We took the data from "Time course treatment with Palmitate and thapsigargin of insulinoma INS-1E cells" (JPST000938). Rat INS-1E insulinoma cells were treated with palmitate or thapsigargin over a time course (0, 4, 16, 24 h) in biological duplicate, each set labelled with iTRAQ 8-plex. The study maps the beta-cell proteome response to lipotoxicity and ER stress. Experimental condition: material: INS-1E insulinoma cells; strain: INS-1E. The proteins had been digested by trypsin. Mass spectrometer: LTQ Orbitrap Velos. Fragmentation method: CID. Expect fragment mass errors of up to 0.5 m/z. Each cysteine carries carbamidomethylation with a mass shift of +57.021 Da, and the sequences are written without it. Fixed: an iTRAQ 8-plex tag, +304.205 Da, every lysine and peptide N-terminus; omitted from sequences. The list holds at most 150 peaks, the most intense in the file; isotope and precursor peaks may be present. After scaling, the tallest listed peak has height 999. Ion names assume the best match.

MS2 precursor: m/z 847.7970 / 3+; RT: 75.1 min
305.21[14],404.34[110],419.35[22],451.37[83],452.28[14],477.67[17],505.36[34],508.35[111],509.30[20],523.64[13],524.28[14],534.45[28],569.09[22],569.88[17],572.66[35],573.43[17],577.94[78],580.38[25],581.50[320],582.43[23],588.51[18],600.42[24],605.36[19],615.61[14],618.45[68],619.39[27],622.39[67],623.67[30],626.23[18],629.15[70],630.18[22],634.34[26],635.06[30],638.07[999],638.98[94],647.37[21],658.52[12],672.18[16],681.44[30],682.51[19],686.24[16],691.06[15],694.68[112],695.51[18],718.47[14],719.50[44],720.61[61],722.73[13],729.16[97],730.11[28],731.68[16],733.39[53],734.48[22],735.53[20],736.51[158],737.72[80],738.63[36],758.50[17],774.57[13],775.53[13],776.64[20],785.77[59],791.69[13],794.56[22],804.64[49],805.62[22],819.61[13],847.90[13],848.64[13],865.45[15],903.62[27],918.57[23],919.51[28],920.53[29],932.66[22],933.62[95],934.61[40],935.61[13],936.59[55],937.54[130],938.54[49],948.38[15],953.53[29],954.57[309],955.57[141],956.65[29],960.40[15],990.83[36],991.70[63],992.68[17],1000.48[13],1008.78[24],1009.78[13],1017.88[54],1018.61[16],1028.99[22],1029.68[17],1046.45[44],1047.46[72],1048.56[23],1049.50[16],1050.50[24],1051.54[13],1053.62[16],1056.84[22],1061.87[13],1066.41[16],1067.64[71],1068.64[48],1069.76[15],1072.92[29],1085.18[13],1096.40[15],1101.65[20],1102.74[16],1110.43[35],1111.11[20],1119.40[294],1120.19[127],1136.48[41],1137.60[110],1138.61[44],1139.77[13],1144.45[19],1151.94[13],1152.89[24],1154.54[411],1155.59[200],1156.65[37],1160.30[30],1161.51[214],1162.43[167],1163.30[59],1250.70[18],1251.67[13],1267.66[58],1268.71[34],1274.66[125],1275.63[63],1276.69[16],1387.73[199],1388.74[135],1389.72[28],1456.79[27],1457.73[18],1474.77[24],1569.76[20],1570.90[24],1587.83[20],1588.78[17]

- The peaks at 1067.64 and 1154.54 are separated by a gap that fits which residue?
  Here the gap is 86.90, a match for serine (S) with its residue mass of 87.03.

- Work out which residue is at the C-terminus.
  Lysine [K].

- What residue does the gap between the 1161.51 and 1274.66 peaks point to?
  The peaks are 113.15 apart, matching leucine or isoleucine (L/I) with residue mass 113.08.

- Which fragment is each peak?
  451.37  y1 +K
508.35  y2 +G
622.39  y3 +N
736.51  y4 +N
954.57  y5 +W(+31.99)
1067.64  y6 +I
1154.54  y7 +S
1267.66  y8 +I
634.34  y8++
404.34  b1 +V
505.36  b2 +T
618.45  b3 +I
733.39  b4 +D
804.64  b5 +A
933.62  b6 +E
1047.46  b7 +N
1161.51  b8 +N
581.50  b8++
1274.66  b9 +L
638.07  b9++
1387.73  b10 +I
694.68  b10++
1474.77  b11 +S
794.56  b12++ +I
903.62  b13++ +W(+31.99)
937.54  y5-NH3
1137.60  y7-NH3
600.42  b3-H2O
729.16  b11-H2O++
452.28  y1 iso1
509.30  y2 iso1
619.39  b3 iso1
734.48  b4 iso1
805.62  b5 iso1
934.61  b6 iso1
938.54  y5-NH3 iso1
955.57  y5 iso1
1048.56  b7 iso1
1068.64  y6 iso1
1138.61  y7-NH3 iso1
1155.59  y7 iso1
1162.43  b8 iso1
1268.71  y8 iso1
1275.63  b9 iso1
1388.74  b10 iso1

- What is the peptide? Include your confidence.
  1. VTIDAENNLISIW(+31.99)NNGK | fairly high, 90%